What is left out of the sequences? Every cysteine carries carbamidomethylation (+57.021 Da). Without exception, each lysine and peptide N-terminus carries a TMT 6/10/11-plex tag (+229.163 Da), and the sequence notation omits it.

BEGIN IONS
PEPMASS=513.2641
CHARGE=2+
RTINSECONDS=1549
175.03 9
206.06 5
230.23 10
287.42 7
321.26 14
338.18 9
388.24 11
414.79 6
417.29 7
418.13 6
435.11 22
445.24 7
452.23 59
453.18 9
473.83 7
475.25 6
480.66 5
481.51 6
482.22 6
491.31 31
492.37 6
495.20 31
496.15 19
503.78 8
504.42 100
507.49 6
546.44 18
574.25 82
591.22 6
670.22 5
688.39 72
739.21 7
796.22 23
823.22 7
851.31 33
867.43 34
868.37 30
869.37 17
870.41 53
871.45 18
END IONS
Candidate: GTGENYR [0.99]
Modified residues: only the fixed ones | Elemental formula: C40[13C]4H69N12[15N]O15 | Precursor mass error: -0.4 ppm | Bond coverage: 6 of 6 | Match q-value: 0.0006 | Protein match: Plasminogen (PLG, P00747) | Residues: 278-284 | Organism: Homo sapiens
Assigned peaks: y1 (175.03), y2 (338.18), b2 (388.24), a3 (417.29), y3-NH3 (435.11), b3 (445.24), y3 (452.23), y3 13C (453.18), parent-H2O++ (504.42), b4 (574.25), b5-H2O (670.22), b5 (688.39), y6 (739.21), b6 (851.31)

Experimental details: Biological source: Homo sapiens. Recorded for this sample: material: bronchoalveolar lavage fluid supernatant; mixed groups: active TB pretreatment and end of treatment in one TMT set; extract: albumin and IgG depleted, C18 StageTip fractionated peptides; fraction: fraction 1. The protease used was trypsin. Spectra were acquired by CID fragmentation; the instrument was Orbitrap Fusion Lumos. MS2 resolution: low (0.5 m/z tolerance).